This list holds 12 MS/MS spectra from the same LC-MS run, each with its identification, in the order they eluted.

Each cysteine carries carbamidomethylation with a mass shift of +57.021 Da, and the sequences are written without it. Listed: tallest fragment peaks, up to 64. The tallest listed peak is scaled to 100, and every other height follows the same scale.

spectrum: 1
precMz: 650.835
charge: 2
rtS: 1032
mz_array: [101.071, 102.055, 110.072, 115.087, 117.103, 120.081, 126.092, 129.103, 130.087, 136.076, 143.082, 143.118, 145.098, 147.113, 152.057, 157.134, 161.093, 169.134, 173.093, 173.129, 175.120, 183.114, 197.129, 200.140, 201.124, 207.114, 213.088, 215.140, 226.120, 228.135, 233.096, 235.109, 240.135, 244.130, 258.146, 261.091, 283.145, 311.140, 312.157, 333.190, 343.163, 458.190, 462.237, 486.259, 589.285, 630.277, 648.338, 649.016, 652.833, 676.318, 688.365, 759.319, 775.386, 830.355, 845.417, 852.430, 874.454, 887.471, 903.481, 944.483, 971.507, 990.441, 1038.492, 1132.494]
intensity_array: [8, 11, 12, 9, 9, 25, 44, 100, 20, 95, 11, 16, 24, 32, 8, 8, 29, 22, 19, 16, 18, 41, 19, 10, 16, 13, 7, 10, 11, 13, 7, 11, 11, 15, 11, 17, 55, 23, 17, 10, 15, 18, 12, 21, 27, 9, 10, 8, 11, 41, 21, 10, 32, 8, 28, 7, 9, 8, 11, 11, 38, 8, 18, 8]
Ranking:
#1 VTEPVVSPDETK, secure, 99%
Explained intensity: 34%
Order not shown by the fragments: V1-T2, P8-T11
Explained peaks:
  147.113 y1
  589.285 y5
  676.318 y6
  775.386 y7
  874.454 y8
  971.507 y9
  486.259 y9^2
  201.124 b2
  129.103 y1-H2O
  130.087 y1-NH3
  183.114 b2-H2O
  312.157 b3-H2O
  173.129 a2
  102.055 Imm-E

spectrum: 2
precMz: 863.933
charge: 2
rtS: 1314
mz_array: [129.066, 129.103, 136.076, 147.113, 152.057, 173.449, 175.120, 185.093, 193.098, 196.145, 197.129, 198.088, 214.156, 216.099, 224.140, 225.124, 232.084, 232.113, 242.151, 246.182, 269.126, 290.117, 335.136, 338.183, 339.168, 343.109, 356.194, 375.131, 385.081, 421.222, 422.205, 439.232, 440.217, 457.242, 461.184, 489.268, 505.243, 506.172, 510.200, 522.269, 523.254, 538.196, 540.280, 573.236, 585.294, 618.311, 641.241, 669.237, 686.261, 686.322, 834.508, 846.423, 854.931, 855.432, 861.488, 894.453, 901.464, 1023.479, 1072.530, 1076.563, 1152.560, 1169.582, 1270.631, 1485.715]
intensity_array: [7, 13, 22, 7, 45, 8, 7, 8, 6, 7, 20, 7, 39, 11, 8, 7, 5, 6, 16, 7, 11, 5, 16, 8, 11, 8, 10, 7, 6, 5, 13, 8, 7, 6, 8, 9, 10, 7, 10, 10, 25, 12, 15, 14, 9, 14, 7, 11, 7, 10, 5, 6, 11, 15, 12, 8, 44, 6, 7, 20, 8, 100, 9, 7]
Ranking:
#1 QINTTPGNPSVENEVK, secure, 99%
Explained intensity: 53%
Order not shown by the fragments: Q1-I2, G7-N8, P9-V11, N13-E14
Explained peaks:
  147.113 y1
  246.182 y2
  489.268 y4
  618.311 y5
  901.464 y8
  1072.530 y10
  1169.582 y11
  585.294 y11^2
  1270.631 y12
  1485.715 y14
  242.151 b2
  356.194 b3
  457.242 b4
  129.103 y1-H2O
  1152.560 y11-NH3
  224.140 b2-H2O
  225.124 b2-NH3
  338.183 b3-H2O
  339.168 b3-NH3
  439.232 b4-H2O
  440.217 b4-NH3
  540.280 b5-H2O
  214.156 a2
  854.931 precursor-H2O^2
  185.093 internal PS
  198.088 internal NT-H2O
  216.099 internal NT
  269.126 internal PGN
  855.432 precursor-H2O^2 iso1

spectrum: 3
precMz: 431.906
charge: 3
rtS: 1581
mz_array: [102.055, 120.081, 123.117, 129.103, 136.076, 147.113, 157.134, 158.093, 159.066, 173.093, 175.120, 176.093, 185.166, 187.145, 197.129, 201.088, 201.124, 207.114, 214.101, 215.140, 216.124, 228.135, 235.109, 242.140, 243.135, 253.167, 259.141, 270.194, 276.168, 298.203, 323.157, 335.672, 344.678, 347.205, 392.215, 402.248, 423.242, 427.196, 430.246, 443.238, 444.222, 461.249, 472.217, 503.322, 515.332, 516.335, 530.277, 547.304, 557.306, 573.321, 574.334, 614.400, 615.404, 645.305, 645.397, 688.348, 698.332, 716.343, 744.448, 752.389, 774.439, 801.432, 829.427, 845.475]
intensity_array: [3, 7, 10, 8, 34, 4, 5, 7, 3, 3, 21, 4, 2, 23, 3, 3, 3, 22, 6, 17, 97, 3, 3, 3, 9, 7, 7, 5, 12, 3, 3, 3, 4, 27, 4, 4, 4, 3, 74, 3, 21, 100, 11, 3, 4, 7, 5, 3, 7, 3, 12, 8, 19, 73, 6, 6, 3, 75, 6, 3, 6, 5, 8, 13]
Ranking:
#1 AYTLAEAAEKVK, probable, 90%
Explained intensity: 12%
Order not shown by the fragments: A1-Y2, T3-L4, E9-V11
Explained peaks:
  147.113 y1
  503.322 y4
  645.397 y6
  774.439 y7
  845.475 y8
  423.242 y8^2
  235.109 b2
  129.103 y1-H2O
  207.114 a2
  102.055 Imm-E
  136.076 Imm-Y
Likely also present: LRMEDALNATR [z=3] - y1 175.120, b2 270.194, y2 276.168, y3 347.205, y4 461.249, b4 530.277, y5 574.334, b5 645.305, b6 716.343, b7 829.427

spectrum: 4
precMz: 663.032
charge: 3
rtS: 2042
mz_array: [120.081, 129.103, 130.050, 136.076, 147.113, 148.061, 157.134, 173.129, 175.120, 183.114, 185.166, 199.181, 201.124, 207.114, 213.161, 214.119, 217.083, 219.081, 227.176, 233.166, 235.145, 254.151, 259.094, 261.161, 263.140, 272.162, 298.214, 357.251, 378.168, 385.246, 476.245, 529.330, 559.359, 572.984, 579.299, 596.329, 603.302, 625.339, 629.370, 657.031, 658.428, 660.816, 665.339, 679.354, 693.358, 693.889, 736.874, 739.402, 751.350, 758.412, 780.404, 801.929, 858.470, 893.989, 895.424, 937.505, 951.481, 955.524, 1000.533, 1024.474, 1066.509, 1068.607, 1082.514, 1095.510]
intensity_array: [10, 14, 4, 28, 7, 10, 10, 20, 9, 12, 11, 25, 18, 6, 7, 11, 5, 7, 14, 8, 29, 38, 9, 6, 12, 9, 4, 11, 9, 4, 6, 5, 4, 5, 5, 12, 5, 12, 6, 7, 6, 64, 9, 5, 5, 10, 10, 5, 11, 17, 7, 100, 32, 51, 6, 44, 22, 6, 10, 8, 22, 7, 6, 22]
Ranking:
#1 LSAISEEAERKDVIGTIR, secure, 99%
Explained intensity: 51%
Order not shown by the fragments: A8-E9, R10-D12, I14-I17
Explained peaks:
  175.120 y1
  559.359 y5
  658.428 y6
  529.330 y9^2
  629.370 y11^2
  693.889 y12^2
  758.412 y13^2
  801.929 y14^2
  858.470 y15^2
  893.989 y16^2
  596.329 y16^3
  937.505 y17^2
  625.339 y17^3
  201.124 b2
  272.162 b3
  385.246 b4
  665.339 b12^2
  183.114 b2-H2O
  254.151 b3-H2O
  173.129 a2
  357.251 a4
  657.031 precursor-H2O^3
  185.166 internal VI-CO
  213.161 internal VI
  217.083 internal SE
  259.094 internal EE

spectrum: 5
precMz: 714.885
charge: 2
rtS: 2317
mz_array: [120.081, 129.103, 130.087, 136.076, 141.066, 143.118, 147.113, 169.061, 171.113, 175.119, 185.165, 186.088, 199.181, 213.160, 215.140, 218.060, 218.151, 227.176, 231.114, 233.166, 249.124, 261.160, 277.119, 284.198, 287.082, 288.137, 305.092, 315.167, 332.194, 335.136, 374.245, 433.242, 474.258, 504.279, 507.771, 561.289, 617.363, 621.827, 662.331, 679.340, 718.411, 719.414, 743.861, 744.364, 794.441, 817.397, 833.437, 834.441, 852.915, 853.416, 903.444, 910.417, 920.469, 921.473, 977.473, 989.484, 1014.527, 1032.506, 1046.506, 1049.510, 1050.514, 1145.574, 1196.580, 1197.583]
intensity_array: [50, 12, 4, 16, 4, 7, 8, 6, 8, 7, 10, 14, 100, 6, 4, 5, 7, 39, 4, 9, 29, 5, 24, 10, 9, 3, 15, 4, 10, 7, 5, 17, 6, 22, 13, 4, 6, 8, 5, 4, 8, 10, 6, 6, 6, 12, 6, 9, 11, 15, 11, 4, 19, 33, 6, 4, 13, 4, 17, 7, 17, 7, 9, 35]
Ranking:
#1 AVIVGGGNVAMDAVR, probable, 90%
Explained intensity: 8%
Order not shown by the fragments: A1-V2, G6-V9, A10-V14
Explained peaks:
  175.119 y1
  662.331 y6
  989.484 y10
  1046.506 y11
  1145.574 y12
  171.113 b2
  284.198 b3
  143.118 a2

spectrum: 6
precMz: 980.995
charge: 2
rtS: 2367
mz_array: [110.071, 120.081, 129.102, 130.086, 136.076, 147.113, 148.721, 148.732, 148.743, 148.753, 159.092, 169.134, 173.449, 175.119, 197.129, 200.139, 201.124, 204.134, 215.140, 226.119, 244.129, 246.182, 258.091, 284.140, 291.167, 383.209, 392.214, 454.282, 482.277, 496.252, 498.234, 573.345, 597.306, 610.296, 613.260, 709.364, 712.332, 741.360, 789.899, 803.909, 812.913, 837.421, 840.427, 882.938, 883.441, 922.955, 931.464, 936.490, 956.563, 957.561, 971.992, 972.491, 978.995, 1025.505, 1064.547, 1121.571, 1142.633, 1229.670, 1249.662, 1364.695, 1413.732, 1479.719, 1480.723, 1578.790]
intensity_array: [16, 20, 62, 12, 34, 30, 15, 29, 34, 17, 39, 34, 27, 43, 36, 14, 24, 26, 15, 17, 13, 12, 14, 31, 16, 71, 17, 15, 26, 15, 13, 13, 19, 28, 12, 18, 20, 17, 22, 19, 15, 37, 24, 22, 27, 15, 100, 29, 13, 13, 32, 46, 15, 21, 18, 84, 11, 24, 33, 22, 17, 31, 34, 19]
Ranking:
#1 VPWVDDKGQVQVNTGYR, secure, 99%
Explained intensity: 66%
Order not shown by the fragments: T14-Y16
Explained peaks:
  175.119 y1
  496.252 y4
  610.296 y5
  709.364 y6
  837.421 y7
  936.490 y8
  1064.547 y9
  1121.571 y10
  1249.662 y11
  1364.695 y12
  1479.719 y13
  1578.790 y14
  789.899 y14^2
  882.938 y15^2
  931.464 y16^2
  197.129 b2
  383.209 b3
  482.277 b4
  597.306 b5
  712.332 b6
  840.427 b7
  1025.505 b9
  922.955 y16-NH3^2
  169.134 a2
  454.282 a4
  971.992 precursor-H2O^2
  972.491 precursor-NH3^2
  244.129 internal DK
  284.140 internal PW
  498.234 internal PWVD
  613.260 internal PWVDD
  741.360 internal PWVDDK
  136.076 Imm-Y
  159.092 Imm-W
  883.441 y15^2 iso1
  1480.723 y13 iso1

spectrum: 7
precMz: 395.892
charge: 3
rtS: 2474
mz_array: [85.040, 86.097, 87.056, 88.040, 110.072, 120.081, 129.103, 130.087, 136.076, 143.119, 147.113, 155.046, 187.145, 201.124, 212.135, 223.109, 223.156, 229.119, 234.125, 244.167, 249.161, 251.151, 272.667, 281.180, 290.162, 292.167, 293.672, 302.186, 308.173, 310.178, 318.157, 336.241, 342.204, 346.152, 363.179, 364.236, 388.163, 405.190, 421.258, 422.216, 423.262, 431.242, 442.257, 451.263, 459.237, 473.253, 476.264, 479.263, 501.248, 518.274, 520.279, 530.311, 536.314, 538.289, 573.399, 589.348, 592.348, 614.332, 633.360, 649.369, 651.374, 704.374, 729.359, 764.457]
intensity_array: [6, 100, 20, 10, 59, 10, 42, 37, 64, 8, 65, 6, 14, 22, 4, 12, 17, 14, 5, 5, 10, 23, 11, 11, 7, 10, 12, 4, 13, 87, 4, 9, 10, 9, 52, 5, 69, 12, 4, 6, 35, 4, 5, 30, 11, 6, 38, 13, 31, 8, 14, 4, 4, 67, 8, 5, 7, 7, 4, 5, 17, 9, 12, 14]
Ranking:
#1 NGIHIIDLYK, secure, 99%
Explained intensity: 68%
Order not shown by the fragments: G2-I3
Explained peaks:
  147.113 y1
  310.178 y2
  423.262 y3
  212.135 y3^2
  538.289 y4
  651.374 y5
  764.457 y6
  451.263 y7^2
  536.314 y9^2
  422.216 b4
  129.103 y1-H2O
  130.087 y1-NH3
  292.167 y2-H2O
  520.279 y4-H2O
  633.360 y5-H2O
  442.257 y7-H2O^2
  155.046 b2-NH3
  405.190 b4-NH3
  518.274 b5-NH3
  87.056 a1
  201.124 internal ID-CO
  223.156 internal IH-CO
  229.119 internal ID
  251.151 internal IH
  308.173 internal GIH
  342.204 internal IID
  364.236 internal IHI
  421.258 internal GIHI
  479.263 internal HIID
  86.097 Imm-L/I
  88.040 Imm-D
  110.072 Imm-H
  136.076 Imm-Y

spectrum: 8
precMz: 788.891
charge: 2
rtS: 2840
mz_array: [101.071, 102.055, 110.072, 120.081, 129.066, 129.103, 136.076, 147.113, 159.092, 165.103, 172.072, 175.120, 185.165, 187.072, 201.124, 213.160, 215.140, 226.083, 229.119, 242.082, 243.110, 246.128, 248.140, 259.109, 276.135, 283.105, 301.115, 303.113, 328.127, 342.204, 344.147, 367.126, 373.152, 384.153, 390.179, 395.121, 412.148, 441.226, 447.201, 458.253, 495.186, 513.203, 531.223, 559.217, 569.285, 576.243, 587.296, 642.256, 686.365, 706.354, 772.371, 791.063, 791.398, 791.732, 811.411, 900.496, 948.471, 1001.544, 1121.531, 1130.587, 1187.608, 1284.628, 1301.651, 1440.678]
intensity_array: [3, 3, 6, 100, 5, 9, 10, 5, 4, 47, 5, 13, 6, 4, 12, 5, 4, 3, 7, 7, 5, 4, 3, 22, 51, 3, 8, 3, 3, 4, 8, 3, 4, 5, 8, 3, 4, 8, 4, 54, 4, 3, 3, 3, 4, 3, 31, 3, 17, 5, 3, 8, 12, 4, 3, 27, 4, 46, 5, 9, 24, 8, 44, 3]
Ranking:
#1 FQNGETITVEPWR, secure, 99%
Explained intensity: 74%
Order not shown by the fragments: F1-Q2, I7-T8, P11-W12
Explained peaks:
  175.120 y1
  458.253 y3
  587.296 y4
  686.365 y5
  900.496 y7
  1001.544 y8
  1130.587 y9
  1187.608 y10
  1301.651 y11
  276.135 b2
  390.179 b3
  447.201 b4
  576.243 b5
  441.226 y3-NH3
  569.285 y4-H2O
  1284.628 y11-NH3
  706.354 y12-H2O^2
  259.109 b2-NH3
  373.152 b3-NH3
  559.217 b5-NH3
  772.371 b7-H2O
  248.140 a2
  172.072 internal NG
  187.072 internal GE
  201.124 internal TV
  215.140 internal TI
  229.119 internal VE
  243.110 internal QN
  283.105 internal NGE-H2O
  301.115 internal NGE
  101.071 Imm-Q
  102.055 Imm-E
  120.081 Imm-F
  159.092 Imm-W

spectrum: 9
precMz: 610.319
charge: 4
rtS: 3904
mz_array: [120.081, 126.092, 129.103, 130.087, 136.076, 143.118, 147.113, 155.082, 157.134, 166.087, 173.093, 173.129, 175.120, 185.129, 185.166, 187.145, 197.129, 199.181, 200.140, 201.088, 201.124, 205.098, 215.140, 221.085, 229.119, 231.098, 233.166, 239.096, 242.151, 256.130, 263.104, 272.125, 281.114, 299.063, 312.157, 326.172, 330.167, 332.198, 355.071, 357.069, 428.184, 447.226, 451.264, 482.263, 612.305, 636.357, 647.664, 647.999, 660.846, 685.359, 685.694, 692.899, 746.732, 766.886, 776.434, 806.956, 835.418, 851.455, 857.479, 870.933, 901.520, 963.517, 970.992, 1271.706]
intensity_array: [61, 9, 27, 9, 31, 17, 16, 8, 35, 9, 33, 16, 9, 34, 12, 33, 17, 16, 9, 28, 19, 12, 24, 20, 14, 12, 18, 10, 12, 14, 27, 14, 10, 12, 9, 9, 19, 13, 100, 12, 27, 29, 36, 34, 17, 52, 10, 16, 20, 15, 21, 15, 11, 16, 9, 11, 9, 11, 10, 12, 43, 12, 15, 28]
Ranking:
#1 AEAIISIAHPDFRDELIAEAEK, probable, 90%
Explained intensity: 27%
Order not shown by the fragments: A1-E2, S6-I7, P10-D11, F12-E21
Explained peaks:
  147.113 y1
  660.846 y11^2
  766.886 y13^2
  835.418 y14^2
  870.933 y15^2
  970.992 y17^2
  647.664 y17^3
  685.359 y18^3
  746.732 y20^3
  201.088 b2
  272.125 b3
  129.103 y1-H2O
  130.087 y1-NH3
  330.167 y3-NH3
  173.093 a2
  120.081 Imm-F
  647.999 y17^3 iso1
  685.694 y18^3 iso1

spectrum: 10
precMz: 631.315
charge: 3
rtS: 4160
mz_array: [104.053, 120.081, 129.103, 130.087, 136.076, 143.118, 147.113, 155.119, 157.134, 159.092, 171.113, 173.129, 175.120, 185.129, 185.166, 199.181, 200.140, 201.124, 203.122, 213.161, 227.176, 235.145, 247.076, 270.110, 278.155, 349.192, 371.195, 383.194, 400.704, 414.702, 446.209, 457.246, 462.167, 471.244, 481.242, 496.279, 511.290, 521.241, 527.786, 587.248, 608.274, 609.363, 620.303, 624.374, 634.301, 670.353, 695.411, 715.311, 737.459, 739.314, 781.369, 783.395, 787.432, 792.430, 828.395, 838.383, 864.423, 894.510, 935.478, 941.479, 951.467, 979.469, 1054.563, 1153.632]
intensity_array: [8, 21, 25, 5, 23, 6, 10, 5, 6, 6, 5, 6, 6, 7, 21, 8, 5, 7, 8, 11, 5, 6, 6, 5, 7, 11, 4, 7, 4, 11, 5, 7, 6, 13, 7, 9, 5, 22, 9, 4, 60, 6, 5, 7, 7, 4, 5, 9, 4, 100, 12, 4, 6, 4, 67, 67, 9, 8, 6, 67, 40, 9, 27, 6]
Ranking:
#1 MDAKPGDLILVMSGDAMK, secure, 99%
Explained intensity: 74%
Order not shown by the fragments: M1-D2, A3-K4, P5-D7, G14-D15
Explained peaks:
  147.113 y1
  278.155 y2
  349.192 y3
  521.241 y5
  608.274 y6
  739.314 y7
  838.383 y8
  951.467 y9
  247.076 b2
  446.209 b4
  715.311 b7
  828.395 b8
  414.702 b8^2
  941.479 b9
  471.244 b9^2
  1054.563 b10
  527.786 b10^2
  1153.632 b11
  129.103 y1-H2O
  130.087 y1-NH3
  864.423 b17-H2O^2
  185.166 internal LV-CO
  199.181 internal LI-CO
  200.140 internal AK
  213.161 internal LV
  227.176 internal LI
  270.110 internal PGD
  383.194 internal PGDL
  496.279 internal PGDLI
  609.363 internal PGDLIL
  104.053 Imm-M
Likely also present: VDGEWVINPTFAQMER [z=3] - y1 175.120, b5 587.248, y5 634.301, y6 781.369, y8 979.469

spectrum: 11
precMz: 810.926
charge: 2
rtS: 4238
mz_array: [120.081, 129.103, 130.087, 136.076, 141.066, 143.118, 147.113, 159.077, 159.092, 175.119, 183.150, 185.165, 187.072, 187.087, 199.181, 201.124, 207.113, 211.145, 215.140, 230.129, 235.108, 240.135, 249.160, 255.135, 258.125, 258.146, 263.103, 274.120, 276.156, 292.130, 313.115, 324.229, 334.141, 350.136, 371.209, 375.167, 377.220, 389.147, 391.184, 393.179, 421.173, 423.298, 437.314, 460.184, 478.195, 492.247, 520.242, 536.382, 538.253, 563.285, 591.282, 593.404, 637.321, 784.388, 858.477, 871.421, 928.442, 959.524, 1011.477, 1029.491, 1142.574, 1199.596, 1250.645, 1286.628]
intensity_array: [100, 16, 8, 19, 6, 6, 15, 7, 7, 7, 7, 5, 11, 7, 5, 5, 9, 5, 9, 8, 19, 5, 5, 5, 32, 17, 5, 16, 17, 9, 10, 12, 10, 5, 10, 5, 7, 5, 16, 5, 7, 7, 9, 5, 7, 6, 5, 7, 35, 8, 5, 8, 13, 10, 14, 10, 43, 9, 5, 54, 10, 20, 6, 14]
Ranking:
#1 AWLYQTPCDILIK, probable, 90%
Explained intensity: 18%
Order not shown by the fragments: A1-W2, Y4-Q5, P7-I12
Explained peaks:
  147.113 y1
  858.477 y7
  959.524 y8
  1250.645 y10
  258.125 b2
  371.209 b3
  129.103 y1-H2O
  130.087 y1-NH3
  230.129 a2
  136.076 Imm-Y
  159.092 Imm-W

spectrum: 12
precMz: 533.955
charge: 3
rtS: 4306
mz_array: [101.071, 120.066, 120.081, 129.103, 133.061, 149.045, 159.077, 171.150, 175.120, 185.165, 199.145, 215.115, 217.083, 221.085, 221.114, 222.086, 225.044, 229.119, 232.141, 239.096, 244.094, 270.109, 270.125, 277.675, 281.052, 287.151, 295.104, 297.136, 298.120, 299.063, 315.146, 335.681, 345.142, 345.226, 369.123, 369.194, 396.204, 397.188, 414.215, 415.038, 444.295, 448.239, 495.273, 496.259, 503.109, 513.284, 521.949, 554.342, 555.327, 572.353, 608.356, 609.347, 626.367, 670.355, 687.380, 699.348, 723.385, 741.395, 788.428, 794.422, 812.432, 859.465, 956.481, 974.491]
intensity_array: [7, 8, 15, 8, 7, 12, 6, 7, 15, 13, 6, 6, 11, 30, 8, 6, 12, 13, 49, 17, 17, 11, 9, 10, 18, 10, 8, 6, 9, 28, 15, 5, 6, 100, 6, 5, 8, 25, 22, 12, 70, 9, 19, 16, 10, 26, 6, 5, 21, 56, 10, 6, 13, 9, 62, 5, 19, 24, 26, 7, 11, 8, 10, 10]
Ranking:
#1 QWVVIDATDQVLGR, secure, 99%
Explained intensity: 73%
Order not shown by the fragments: Q1-W2
Explained peaks:
  175.120 y1
  232.141 y2
  345.226 y3
  444.295 y4
  572.353 y5
  687.380 y6
  788.428 y7
  859.465 y8
  974.491 y9
  315.146 b2
  414.215 b3
  513.284 b4
  626.367 b5
  741.395 b6
  812.432 b7
  215.115 y2-NH3
  555.327 y5-NH3
  670.355 y6-NH3
  335.681 y6-NH3^2
  956.481 y9-H2O
  297.136 b2-H2O
  298.120 b2-NH3
  396.204 b3-H2O
  397.188 b3-NH3
  495.273 b4-H2O
  496.259 b4-NH3
  608.356 b5-H2O
  609.347 b5-NH3
  723.385 b6-H2O
  794.422 b7-H2O
  101.071 a1
  287.151 a2
  171.150 internal VV-CO
  199.145 internal VV
  217.083 internal TD
  229.119 internal ID
  244.094 internal DQ
  345.142 internal TDQ

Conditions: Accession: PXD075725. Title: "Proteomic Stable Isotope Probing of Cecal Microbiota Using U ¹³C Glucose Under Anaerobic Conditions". The sample: organism: mouse cecal microbiota; treatment: 100% U-13C glucose labelling; medium: deoxygenated M9 medium with 0.3 g/L sodium thioglycolate; setting: anaerobic incubation. The digesting enzyme was trypsin. MS2 spectra: HCD, acquired on Orbitrap Fusion Lumos.